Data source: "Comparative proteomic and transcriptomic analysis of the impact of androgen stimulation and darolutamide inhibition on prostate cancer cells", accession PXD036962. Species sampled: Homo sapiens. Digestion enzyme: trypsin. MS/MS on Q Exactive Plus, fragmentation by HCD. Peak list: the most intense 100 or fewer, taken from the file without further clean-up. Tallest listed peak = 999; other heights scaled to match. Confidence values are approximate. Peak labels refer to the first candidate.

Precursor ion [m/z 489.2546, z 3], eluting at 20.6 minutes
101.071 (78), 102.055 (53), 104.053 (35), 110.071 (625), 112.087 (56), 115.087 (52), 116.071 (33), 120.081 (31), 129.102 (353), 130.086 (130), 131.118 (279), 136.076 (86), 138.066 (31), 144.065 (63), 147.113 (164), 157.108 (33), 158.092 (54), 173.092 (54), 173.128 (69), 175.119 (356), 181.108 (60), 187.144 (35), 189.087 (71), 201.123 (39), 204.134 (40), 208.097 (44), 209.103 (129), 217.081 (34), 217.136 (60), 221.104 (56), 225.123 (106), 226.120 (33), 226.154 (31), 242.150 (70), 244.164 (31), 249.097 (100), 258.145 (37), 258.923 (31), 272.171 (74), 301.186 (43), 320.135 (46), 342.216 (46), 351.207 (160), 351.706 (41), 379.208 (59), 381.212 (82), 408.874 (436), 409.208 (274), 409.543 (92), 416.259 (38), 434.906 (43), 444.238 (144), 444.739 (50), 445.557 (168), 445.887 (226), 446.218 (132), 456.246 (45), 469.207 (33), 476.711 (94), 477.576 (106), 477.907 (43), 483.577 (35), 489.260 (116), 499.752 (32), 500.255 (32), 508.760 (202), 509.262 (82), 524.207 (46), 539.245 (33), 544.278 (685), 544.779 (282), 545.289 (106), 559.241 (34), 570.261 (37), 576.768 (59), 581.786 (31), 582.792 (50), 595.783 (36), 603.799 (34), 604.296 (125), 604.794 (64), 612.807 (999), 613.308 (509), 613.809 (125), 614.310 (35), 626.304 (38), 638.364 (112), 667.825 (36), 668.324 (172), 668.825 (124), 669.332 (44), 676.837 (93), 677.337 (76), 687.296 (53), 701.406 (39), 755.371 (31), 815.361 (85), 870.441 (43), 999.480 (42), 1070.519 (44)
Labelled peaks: {"612.81": "y10++", "544.28": "y9++", "110.07": "immonium H", "613.31": "y10++ M+1", "408.87": "y10+++", "175.12": "y1", "544.78": "y9++ M+1", "409.21": "y10+++ M+1", "508.76": "y8++", "668.32": "y11-NH3++", "351.21": "y5++", "444.24": "y7++", "209.10": "internal HA", "604.30": "y10-NH3++", "613.81": "y10++ M+2", "668.83": "y11-NH3++ M+1", "225.12": "b2-NH3", "676.84": "y11++", "409.54": "y10+++ M+2", "509.26": "y8++ M+1", "101.07": "immonium Q", "677.34": "y11++ M+1", "242.15": "b2", "604.79": "y10-NH3++ M+1", "181.11": "internal HA-CO", "379.21": "b3", "112.09": "immonium R-NH3", "158.09": "y1-NH3", "102.06": "immonium E", "444.74": "y7++ M+1", "1070.52": "y9-NH3", "669.33": "y11-NH3++ M+2", "870.44": "y7-NH3", "999.48": "y8-NH3", "351.71": "y5++ M+1", "701.41": "y5", "416.26": "y3", "667.83": "y11-H2O++", "483.58": "precursor-NH3+++", "614.31": "y10++ M+3", "603.80": "y10-H2O++", "157.11": "y1-H2O", "499.75": "y8-H2O++", "500.26": "y8-H2O++ M+1"}
Potential peptides:
1. LQHAEADREQLR (prob. 0.99)
Chemical formula: C60H100N22O21 | Error: -0.9 ppm | Cleavages seen: 8 of 11 | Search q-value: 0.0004 | Measured neutral mass: 1464.742 Da | Residues the ladder does not order: A6-D7, R8-E9, Q10-L11